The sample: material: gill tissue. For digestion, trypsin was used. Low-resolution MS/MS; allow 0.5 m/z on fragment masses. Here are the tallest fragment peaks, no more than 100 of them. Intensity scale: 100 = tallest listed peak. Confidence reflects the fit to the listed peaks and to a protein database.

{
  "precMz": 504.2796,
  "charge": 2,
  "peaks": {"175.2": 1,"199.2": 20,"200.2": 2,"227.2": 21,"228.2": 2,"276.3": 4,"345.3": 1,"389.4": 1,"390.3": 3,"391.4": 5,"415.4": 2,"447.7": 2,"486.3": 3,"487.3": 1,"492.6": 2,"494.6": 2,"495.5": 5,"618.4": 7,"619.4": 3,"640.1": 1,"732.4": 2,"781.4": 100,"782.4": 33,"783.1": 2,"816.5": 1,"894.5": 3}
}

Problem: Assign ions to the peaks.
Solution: 175.2 is y1 +R, 276.3 is y2 +T, 389.4 is y3 +L, 618.4 is y5 +DN, 781.4 is y6 +Y, 391.4 is y6^2, 894.5 is y7 +I, 447.7 is y7^2, 227.2 is b2 +II, 390.3 is b3 +Y, 619.4 is b5 +DN, 732.4 is b6 +L, 486.3 is y4-NH3, 816.5 is b7-NH3, 199.2 is a2, 495.5 is precursor-H2O^2, 782.4 is y6 isotope

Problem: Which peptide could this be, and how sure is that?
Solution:
  IIYDNLTR (very high)

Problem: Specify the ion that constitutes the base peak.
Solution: m/z 781.4 is due to y6, that is, the last 6 residues (YDNLTR), charge 1+.